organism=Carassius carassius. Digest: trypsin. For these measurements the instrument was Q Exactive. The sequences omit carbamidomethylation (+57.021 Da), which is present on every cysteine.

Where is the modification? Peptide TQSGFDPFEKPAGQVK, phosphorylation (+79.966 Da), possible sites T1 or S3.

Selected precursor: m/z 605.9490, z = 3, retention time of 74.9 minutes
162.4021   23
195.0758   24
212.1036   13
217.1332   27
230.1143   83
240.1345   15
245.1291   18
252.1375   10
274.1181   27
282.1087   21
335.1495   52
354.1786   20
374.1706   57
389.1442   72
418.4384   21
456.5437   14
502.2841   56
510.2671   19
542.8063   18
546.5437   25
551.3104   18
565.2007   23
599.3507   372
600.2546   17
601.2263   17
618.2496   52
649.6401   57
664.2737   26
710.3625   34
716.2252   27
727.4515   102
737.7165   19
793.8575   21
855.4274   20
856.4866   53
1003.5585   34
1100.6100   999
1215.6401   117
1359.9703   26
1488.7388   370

The position is S3, as in TQS(ph)GFDPFEKPAGQVK. Compatible with b2 at 230.1143 and y14²⁺ at 793.8575: S3. Not compatible: T1.

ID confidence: 98%
Interpreted peaks: 599.3507 -> y6 | 727.4515 -> y7 | 856.4866 -> y8 | 1003.5585 -> y9 | 502.2841 -> y9²⁺ | 1100.6100 -> y10 | 1215.6401 -> y11 | 710.3625 -> y13²⁺ | 793.8575 -> y14²⁺ | 230.1143 -> b2 | 716.2252 -> b6 | 1488.7388 -> y14-H3PO4 | 212.1036 -> b2-H2O | 618.2496 -> b6-H3PO4 | 217.1332 -> int. PF-CO | 245.1291 -> int. PF | 354.1786 -> int. PAGQ | 374.1706 -> int. PFE